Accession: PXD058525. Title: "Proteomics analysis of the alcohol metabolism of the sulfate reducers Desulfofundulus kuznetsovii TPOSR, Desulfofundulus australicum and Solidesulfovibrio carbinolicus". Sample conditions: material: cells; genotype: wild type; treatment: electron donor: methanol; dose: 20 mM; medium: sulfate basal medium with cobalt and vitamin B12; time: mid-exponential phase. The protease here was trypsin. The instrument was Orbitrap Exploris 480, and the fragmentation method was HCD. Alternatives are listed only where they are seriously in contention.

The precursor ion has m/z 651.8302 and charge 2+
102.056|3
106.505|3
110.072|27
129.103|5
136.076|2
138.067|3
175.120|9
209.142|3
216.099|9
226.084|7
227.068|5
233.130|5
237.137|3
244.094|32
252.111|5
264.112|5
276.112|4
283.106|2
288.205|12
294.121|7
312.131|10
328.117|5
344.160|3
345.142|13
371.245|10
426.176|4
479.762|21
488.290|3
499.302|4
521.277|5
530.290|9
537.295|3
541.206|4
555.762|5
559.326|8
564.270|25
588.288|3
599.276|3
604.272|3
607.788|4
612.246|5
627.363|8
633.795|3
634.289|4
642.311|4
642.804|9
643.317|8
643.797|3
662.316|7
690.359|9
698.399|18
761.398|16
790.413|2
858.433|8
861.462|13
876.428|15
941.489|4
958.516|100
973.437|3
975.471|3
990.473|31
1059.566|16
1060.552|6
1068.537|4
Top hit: NETPYAQQPVR
P(correct): 99%
Also possible: none close
Chemical formula: C56H87N17O19 | Calculated monoisotopic mass: 1301.6364 Da | Error: +7.2 ppm | Share of listed intensity explained: 50% | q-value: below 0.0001 | Protein match: Sialate O-acetylesterase domain-containing protein (C3Y92_20290, A0A4P6HQL5) | Residues: 291-301 | Observed mass: 1301.646 Da | Order not shown by the fragments: N1-E2, P9-V10
Interpreted peaks: y8 958.516, b2 244.094, y8++ 479.762, y6 698.399, y9 1059.566, y7 861.462, b3 345.142, y3 371.245, y1 175.120, a2 216.099, y9++ 530.290, y5 627.363, precursor-NH3++ 643.317, b2-H2O 226.084, b3-NH3 328.117, b2-NH3 227.068, y9-H2O++ 521.277, y8-NH3 941.489, y4 499.302, imm(E) 102.056, imm(Y) 136.076
Probable co-eluting peptide: SSHNDAMAAELR, 2+, precursor 651.30. Ions: y2 288.205, b3 312.131, b4 426.176, y4 488.290, b5 541.206, y5 559.326, y7 761.398, y8 876.428, y9 990.473